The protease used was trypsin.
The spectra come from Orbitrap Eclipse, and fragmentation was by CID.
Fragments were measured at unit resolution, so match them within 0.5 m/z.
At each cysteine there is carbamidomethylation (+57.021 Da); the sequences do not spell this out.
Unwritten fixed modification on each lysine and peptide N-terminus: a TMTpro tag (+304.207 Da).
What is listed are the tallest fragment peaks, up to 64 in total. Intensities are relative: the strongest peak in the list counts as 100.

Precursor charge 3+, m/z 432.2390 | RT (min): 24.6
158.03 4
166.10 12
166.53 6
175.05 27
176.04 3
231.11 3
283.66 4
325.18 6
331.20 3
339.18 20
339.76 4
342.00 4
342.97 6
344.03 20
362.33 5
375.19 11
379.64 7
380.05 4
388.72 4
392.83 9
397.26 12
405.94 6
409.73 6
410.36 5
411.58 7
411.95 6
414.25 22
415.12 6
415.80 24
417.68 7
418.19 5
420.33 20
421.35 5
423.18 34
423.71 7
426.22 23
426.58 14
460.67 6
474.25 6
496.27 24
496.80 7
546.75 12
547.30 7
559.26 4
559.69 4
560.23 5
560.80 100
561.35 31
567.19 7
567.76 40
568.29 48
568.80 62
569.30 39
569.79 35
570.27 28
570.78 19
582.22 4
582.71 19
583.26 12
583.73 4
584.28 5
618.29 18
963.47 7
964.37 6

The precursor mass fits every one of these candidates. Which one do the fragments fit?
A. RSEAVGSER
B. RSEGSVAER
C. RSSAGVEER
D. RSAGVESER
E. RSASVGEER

B (RSEGSVAER).

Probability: 0.99
Ions assigned:
158.03	y1-NH3
175.05	y1
339.18	b3++
375.19	y3
417.68	y8++
426.22	prec-H2O+++
474.25	y4
496.27	b7++
560.80	b8++
561.35	y5
618.29	y6